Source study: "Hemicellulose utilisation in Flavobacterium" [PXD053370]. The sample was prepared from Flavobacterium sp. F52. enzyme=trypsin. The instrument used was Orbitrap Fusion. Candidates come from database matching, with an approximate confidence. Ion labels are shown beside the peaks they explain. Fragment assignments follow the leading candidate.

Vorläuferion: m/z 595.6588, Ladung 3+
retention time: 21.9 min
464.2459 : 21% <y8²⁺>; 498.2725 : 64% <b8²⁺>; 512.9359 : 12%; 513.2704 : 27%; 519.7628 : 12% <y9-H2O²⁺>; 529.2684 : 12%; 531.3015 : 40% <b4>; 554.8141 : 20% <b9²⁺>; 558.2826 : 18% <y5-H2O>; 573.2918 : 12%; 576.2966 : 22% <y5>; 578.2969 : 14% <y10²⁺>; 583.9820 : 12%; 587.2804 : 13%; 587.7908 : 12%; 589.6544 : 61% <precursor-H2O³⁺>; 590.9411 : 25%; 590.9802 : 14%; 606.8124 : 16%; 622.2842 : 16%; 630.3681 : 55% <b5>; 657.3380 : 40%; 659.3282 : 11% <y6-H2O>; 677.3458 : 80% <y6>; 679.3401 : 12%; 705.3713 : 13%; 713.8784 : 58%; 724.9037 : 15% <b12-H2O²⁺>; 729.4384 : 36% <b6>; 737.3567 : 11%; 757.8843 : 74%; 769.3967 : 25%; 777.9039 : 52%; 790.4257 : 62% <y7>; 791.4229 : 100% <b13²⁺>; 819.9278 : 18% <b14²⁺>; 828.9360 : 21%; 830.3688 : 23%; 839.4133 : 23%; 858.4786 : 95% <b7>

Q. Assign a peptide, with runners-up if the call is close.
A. RFNLVVEHITKEN[Deamidated]GK
Certainty: 0.95

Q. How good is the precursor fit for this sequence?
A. m/z (calc) = 595.6600; error = -2.0 ppm.